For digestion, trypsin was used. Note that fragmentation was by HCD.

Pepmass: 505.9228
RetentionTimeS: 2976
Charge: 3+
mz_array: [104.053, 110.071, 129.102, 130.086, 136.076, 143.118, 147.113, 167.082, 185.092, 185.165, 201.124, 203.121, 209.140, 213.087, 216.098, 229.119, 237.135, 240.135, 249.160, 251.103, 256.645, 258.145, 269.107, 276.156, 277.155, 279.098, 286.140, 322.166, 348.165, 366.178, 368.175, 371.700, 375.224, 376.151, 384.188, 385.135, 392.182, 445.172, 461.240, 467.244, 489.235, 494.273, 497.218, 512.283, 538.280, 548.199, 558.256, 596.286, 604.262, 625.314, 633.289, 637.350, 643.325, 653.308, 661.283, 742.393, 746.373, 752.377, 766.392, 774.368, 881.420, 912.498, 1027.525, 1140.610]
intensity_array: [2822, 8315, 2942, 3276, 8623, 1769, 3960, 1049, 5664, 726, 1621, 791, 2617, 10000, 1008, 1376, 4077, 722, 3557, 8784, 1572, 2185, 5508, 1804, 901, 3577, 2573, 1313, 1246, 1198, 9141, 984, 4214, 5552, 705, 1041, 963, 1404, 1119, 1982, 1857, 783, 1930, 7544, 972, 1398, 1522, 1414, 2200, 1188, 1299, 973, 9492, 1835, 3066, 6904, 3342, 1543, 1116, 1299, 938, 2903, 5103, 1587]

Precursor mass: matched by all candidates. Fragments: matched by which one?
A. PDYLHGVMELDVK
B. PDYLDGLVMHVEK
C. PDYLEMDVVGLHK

B

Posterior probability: 99%
Identified fragments: 104.053 (immonium M), 110.071 (immonium H), 129.102 (y1-H2O), 130.086 (y1-NH3), 136.076 (immonium Y), 147.113 (y1), 185.092 (a2), 201.124 (internal LD-CO), 209.140 (internal HV-CO), 213.087 (b2), 229.119 (internal LD), 237.135 (internal HV), 249.160 (internal YL-CO), 251.103 (internal DY-CO), 256.645 (y4^2+), 258.145 (y2-H2O), 269.107 (internal MH), 276.156 (y2), 277.155 (internal YL), 279.098 (internal DY), 286.140 (internal LDG), 322.166 (y5^2+), 348.165 (internal HVE-H2O), 366.178 (internal HVE), 368.175 (internal VMH), 371.700 (y6^2+), 375.224 (y3), 376.151 (b3), 392.182 (internal DYL), 461.240 (a4), 467.244 (internal VMHV), 489.235 (b4), 494.273 (y4-H2O), 497.218 (internal MHVE), 512.283 (y4), 604.262 (b5), 625.314 (y5-H2O), 633.289 (a6), 643.325 (y5), 661.283 (b6), 742.393 (y6), 746.373 (a7), 774.368 (b7), 912.498 (y8), 1027.525 (y9), 1140.610 (y10)